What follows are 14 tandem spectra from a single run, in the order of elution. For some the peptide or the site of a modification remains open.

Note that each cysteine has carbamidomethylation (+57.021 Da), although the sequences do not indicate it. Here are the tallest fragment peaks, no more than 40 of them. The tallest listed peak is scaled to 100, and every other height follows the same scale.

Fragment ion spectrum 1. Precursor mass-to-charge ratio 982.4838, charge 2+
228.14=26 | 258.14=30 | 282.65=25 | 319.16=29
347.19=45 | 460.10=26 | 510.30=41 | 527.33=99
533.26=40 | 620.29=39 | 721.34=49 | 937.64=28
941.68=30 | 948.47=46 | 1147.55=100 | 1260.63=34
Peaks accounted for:
- 347.19: y3
- 533.26: y5
- 620.29: y6
- 721.34: y7
- 948.47: y9
- 1147.55: y11
- 1260.63: y12
- 258.14: y2-H2O
- 228.14: internal QV
Interpretation: KLMDDTIAQVQTSGEAEK (90%)
Chemical formula: C81H138N22O32S | Explained intensity: 59%

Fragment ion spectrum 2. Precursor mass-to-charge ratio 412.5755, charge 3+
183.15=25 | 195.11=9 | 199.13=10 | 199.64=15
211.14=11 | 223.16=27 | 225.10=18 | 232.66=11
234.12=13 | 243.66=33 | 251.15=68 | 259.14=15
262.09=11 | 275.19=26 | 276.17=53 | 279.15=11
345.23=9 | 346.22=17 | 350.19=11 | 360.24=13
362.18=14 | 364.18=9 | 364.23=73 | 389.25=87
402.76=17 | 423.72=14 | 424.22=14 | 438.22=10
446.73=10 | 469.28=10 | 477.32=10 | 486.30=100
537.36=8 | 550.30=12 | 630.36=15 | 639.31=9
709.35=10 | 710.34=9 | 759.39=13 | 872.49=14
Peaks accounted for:
- 276.17: y2
- 389.25: y3
- 486.30: y4
- 243.66: y4²⁺
- 630.36: y6
- 759.39: y7
- 872.49: y8
- 364.23: b3
- 477.32: b4
- 259.14: y2-NH3
- 469.28: y4-NH3
- 346.22: b3-H2O
- 183.15: internal PL-CO
- 211.14: internal PL
- 223.16: internal IH-CO
- 251.15: internal IH
Interpretation: IIHLEGSPLTR (85%); or IHILEGSPLTR (5%); or LIHLDGTPLTR (5%)
Chemical formula: C55H94N16O16 | Explained intensity: 66%

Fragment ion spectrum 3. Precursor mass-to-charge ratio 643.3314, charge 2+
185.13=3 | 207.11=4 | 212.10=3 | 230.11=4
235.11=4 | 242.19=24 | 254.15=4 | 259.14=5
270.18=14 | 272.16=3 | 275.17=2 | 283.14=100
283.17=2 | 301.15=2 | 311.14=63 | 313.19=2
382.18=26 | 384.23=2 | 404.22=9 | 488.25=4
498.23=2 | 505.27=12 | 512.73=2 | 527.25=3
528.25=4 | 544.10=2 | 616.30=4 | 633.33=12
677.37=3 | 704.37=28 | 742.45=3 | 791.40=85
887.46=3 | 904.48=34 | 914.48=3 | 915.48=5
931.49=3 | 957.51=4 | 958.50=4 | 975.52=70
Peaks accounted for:
- 404.22: y4
- 505.27: y5
- 633.33: y6
- 704.37: y7
- 791.40: y8
- 904.48: y9
- 975.52: y10
- 311.14: b2
- 382.18: b3
- 259.14: y2-NH3
- 488.25: y5-NH3
- 616.30: y6-NH3
- 887.46: y9-NH3
- 957.51: y10-H2O
- 283.14: a2
- 185.13: internal AL
- 207.11: internal YA-CO
- 212.10: internal QT-H2O
- 230.11: internal QT
- 235.11: internal YA
- 254.15: internal ALS-H2O
- 272.16: internal ALS
- 301.15: internal AQT
- 958.50: y10-H2O 13C
Interpretation: FYALSAQTGATR (99%)
Chemical formula: C57H88N16O18 | Explained intensity: 87%

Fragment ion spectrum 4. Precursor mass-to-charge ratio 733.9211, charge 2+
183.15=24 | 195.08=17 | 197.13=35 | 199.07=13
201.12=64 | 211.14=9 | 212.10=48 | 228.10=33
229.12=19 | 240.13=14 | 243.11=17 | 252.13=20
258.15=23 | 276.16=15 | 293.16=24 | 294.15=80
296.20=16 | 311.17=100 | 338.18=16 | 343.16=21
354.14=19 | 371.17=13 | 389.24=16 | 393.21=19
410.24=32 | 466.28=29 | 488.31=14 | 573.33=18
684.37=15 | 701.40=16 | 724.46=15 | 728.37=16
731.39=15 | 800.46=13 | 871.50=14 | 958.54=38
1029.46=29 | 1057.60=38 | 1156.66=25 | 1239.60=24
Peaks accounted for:
- 573.33: y5
- 701.40: y6
- 800.46: y7
- 871.50: y8
- 958.54: y9
- 1057.60: y10
- 1156.66: y11
- 212.10: b2
- 311.17: b3
- 410.24: b4
- 201.12: y2-NH3
- 684.37: y6-NH3
- 195.08: b2-NH3
- 293.16: b3-H2O
- 294.15: b3-NH3
- 393.21: b4-NH3
- 197.13: internal PV
- 240.13: internal VSA-H2O
- 243.11: internal QN
- 258.15: internal VSA
- 296.20: internal PVV
- 371.17: internal QNQ
Interpretation: NPVVVSAVQNQLAK (99%)
Chemical formula: C64H111N19O20 | Explained intensity: 66%

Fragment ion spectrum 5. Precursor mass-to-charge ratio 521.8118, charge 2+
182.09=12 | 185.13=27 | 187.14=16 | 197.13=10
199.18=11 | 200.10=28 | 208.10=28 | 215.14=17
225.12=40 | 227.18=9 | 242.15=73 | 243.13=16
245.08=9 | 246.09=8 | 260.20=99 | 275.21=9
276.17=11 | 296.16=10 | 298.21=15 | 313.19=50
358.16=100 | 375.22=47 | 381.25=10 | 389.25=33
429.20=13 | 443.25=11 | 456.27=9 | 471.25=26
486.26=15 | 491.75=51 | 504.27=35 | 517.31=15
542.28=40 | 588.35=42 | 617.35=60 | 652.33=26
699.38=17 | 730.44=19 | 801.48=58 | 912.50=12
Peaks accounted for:
- 260.20: y2
- 375.22: y3
- 504.27: y4
- 617.35: y5
- 730.44: y6
- 801.48: y7
- 242.15: b2
- 313.19: b3
- 486.26: y4-H2O
- 912.50: y8-NH3
- 456.27: y8-H2O²⁺
- 225.12: b2-NH3
- 296.16: b3-NH3
- 185.13: internal AI
- 199.18: internal II-CO
- 200.10: internal QA
- 215.14: internal IE-CO
- 227.18: internal II
- 243.13: internal IE
- 245.08: internal ED
- 298.21: internal AII
- 358.16: internal IED
- 471.25: internal IIED
Interpretation: IQAIIEDIK (99%)
Chemical formula: C47H83N11O15 | Explained intensity: 69%

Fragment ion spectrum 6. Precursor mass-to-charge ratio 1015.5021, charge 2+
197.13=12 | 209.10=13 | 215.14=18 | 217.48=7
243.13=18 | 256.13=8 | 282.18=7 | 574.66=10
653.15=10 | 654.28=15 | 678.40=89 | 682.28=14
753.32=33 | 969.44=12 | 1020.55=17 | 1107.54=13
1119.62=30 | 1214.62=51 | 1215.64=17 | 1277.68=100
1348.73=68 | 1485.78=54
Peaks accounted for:
- 678.40: y6
- 1020.55: y9
- 1119.62: y10
- 1277.68: y12
- 1348.73: y13
- 1485.78: y14
- 682.28: b7
- 753.32: b8
- 654.28: a7
- 209.10: internal HA
Interpretation: GEGDSVHAGTVVQDGSVLFR (90%)
Chemical formula: C86H136N26O31 | Explained intensity: 71%

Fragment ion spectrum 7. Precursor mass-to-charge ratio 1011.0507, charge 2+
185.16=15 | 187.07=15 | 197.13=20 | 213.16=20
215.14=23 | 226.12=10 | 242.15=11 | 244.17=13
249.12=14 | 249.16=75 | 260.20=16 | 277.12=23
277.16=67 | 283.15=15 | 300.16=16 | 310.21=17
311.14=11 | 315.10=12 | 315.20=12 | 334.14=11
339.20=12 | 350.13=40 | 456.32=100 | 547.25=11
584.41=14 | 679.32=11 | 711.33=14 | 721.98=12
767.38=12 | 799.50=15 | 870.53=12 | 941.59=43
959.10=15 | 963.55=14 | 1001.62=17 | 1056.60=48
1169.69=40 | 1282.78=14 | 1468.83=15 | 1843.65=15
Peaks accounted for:
- 260.20: y2
- 456.32: y4
- 584.41: y5
- 799.50: y7
- 870.53: y8
- 941.59: y9
- 1056.60: y10
- 1169.69: y11
- 1282.78: y12
- 1468.83: y14
- 277.16: b2
- 249.16: a2
- 185.16: internal VI-CO
- 187.07: internal EG
- 197.13: internal PV
- 213.16: internal VI
- 249.12: internal FE-CO
- 277.12: internal FE
- 283.15: internal YF-CO
- 300.16: internal GEL
- 310.21: internal PVI
- 311.14: internal YF
- 334.14: internal FEG
Interpretation: LYFEGELIDAATNKPVIK (99%)
Chemical formula: C94H149N21O28 | Explained intensity: 71%

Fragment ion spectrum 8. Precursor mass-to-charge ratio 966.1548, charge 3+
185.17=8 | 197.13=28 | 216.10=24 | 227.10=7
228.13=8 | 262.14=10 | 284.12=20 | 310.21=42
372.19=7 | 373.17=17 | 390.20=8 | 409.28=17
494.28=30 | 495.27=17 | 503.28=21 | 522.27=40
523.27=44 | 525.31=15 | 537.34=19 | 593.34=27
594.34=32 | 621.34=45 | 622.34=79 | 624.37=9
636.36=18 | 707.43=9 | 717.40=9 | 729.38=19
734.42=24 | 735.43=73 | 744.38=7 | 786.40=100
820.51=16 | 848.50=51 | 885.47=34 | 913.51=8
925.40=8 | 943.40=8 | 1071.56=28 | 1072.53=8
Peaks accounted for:
- 262.14: y2
- 390.20: y3
- 503.28: y4
- 729.38: y6
- 786.40: y7
- 885.47: y8
- 1071.56: y9
- 216.10: b2
- 525.31: b5
- 624.37: b6
- 372.19: y3-H2O
- 373.17: y3-NH3
- 734.42: b7-H2O
- 284.12: internal GPE
- 310.21: internal PVL
- 409.28: internal PVLV
- 537.34: internal PVLVQ
Interpretation: SQPVLVQPGQTGAM(+15.99)NSTLWVGPEIQDK (90%)
Chemical formula: C126H202N34O42S | Explained intensity: 42%

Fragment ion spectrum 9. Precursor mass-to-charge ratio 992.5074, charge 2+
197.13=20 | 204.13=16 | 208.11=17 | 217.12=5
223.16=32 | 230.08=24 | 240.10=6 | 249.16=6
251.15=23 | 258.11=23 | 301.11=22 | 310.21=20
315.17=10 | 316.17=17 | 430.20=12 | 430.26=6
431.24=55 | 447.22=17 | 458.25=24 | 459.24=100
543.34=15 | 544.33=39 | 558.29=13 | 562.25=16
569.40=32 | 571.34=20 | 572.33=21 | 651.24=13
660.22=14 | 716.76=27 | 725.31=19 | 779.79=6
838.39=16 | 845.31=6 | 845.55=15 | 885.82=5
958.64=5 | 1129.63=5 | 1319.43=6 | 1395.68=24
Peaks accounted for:
- 204.13: y2
- 447.22: y4
- 562.25: y5
- 725.31: y6
- 838.39: y7
- 1395.68: y12
- 315.17: y3-H2O
- 430.20: y4-NH3
- 208.11: b2-H2O
- 458.25: b4-H2O
- 459.24: b4-NH3
- 571.34: b5-H2O
- 572.33: b5-NH3
- 223.16: internal LH-CO
- 230.08: internal DN
- 251.15: internal LH
- 301.11: internal NEG
- 316.17: internal PFA
- 558.29: internal PFAIE
Interpretation: QPLHIPFAIELYDNEGK (90%)
Chemical formula: C92H138N22O27 | Explained intensity: 57%

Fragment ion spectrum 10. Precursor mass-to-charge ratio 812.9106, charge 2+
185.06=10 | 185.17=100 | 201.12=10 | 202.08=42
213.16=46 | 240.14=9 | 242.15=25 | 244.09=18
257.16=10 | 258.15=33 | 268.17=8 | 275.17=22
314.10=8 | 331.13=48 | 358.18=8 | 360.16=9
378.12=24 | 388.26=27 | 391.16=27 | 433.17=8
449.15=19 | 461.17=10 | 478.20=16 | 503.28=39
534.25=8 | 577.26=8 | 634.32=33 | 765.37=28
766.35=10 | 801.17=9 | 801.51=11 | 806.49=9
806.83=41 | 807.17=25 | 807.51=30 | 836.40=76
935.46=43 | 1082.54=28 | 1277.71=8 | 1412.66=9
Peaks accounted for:
- 275.17: y2
- 388.26: y3
- 503.28: y4
- 634.32: y5
- 765.37: y6
- 836.40: y7
- 935.46: y8
- 1082.54: y9
- 1412.66: y12
- 213.16: b2
- 257.16: y2-H2O
- 258.15: y2-NH3
- 185.17: a2
- 202.08: internal SN
- 242.15: internal LQ
- 244.09: internal NE
- 331.13: internal SNE
- 360.16: internal MDL
- 378.12: internal MMD
- 391.16: internal NEF
- 449.15: internal AMMD
- 478.20: internal SNEF
Interpretation: LVSNEFVAMMDLQK (99%)
Chemical formula: C71H117N17O22S2 | Explained intensity: 76%

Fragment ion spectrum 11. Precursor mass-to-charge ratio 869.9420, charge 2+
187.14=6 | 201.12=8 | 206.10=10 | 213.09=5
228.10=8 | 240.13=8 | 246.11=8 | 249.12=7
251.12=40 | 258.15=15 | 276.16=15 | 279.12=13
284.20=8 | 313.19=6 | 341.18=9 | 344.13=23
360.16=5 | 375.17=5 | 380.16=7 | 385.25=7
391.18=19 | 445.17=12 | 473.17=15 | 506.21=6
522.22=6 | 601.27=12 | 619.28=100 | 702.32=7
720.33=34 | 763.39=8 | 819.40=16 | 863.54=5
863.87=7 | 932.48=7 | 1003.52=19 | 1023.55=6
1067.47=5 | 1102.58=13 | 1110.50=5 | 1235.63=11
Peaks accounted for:
- 276.16: y2
- 391.18: y3
- 522.22: y4
- 619.28: y5
- 720.33: y6
- 819.40: y7
- 932.48: y8
- 1003.52: y9
- 1102.58: y10
- 279.12: b2
- 380.16: b3
- 258.15: y2-H2O
- 601.27: y5-H2O
- 702.32: y6-H2O
- 506.21: b5-H2O
- 251.12: a2
- 201.12: internal SI
- 228.10: internal TGS-H2O
- 246.11: internal TGS
- 249.12: internal FT
- 284.20: internal IVA
- 344.13: internal PMD
- 385.25: internal AIVT
- 445.17: internal TPMD
- 473.17: internal PMDE
Interpretation: MFTGSIVAIVTPMDEK (50%); or MFTGSIVALVTPMDEK (50%)
The sequence fits with Ile and with Leu.

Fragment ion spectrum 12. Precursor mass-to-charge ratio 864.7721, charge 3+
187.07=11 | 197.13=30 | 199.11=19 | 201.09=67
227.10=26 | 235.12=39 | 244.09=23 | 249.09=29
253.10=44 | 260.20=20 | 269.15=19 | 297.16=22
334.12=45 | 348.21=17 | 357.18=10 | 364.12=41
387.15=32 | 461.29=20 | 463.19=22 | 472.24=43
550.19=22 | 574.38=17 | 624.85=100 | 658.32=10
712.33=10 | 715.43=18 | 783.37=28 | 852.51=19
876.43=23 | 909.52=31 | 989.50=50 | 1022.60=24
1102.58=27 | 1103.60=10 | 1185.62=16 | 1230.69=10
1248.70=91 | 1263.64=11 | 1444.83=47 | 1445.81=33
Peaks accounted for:
- 260.20: y2
- 715.43: y6
- 909.52: y8
- 1022.60: y9
- 1248.70: y11
- 624.85: y11²⁺
- 1444.83: y13
- 201.09: b2
- 387.15: b4
- 1230.69: y11-H2O
- 364.12: internal M(+15.99)TD
- 463.19: internal M(+15.99)TDV
- 550.19: internal WM(+15.99)TD
Interpretation: AEEGIWM(+15.99)TDVPVPELGHNDLLIK (90%)
Chemical formula: C116H182N28O37S | Explained intensity: 45%

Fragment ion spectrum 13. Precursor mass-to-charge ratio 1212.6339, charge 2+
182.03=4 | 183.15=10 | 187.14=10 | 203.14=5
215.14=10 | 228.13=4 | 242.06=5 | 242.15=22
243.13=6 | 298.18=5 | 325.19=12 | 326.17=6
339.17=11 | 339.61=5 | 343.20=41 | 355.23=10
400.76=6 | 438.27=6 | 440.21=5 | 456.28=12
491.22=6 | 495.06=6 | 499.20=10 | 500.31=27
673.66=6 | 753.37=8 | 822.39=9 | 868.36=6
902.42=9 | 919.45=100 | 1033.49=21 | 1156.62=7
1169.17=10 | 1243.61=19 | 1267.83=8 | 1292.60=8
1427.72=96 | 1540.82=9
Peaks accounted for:
- 822.39: y7
- 919.45: y8
- 1033.49: y9
- 1243.61: y11
- 1427.72: y13
- 215.14: b2
- 343.20: b3
- 456.28: b4
- 902.42: y8-NH3
- 325.19: b3-H2O
- 326.17: b3-NH3
- 438.27: b4-H2O
- 187.14: a2
- 228.13: internal IN
- 242.15: internal IQ
- 243.13: internal LE
- 298.18: internal LPS
- 339.17: internal PPSG
- 355.23: internal IQL
- 499.20: internal PPSGC
Interpretation: TIQLLEGELPSPINPPSGCVFR (90%)
Chemical formula: C108H174N28O33S | Explained intensity: 75%

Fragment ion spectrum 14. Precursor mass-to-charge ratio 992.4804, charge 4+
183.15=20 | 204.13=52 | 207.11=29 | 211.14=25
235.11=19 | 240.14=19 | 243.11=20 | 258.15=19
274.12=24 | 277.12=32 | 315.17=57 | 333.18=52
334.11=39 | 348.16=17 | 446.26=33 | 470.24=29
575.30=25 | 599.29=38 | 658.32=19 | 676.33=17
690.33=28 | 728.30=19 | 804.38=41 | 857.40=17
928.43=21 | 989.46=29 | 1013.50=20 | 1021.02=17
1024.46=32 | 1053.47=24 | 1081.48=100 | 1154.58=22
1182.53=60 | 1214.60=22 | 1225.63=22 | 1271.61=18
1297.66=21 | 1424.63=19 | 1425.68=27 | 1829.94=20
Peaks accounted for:
- 204.13: y2
- 333.18: y3
- 446.26: y4
- 575.30: y5
- 690.33: y6
- 804.38: y7
- 1024.46: y9
- 1081.48: y10
- 258.15: b3
- 676.33: b7
- 315.17: y3-H2O
- 240.14: b3-H2O
- 658.32: b7-H2O
- 183.15: internal PL-CO
- 207.11: internal SF-CO
- 211.14: internal PL
- 235.11: internal SF
- 243.11: internal NQ
- 277.12: internal FE
- 348.16: internal FEA
Interpretation: IGSFEAALLAYVDRDHAPLM(+15.99)QEINQSGGYNDEIEGK (90%)
Chemical formula: C172H264N46O60S | Explained intensity: 56%

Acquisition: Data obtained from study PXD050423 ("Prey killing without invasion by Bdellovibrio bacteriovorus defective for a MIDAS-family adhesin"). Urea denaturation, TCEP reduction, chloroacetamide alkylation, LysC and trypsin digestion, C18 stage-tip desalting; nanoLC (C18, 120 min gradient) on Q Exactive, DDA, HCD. Conditions of this sample: organism: Escherichia coli prey with Bdellovibrio bacteriovorus predator; strain: B. bacteriovorus HD100 Δbd0875 on E. coli S17-1; material: empty bdelloplasts enriched by Percoll gradient; genotype: predator deletion of bd0875 (MIDAS adhesin). Enzyme used for proteolysis: trypsin. Acquisition: HCD on Q Exactive.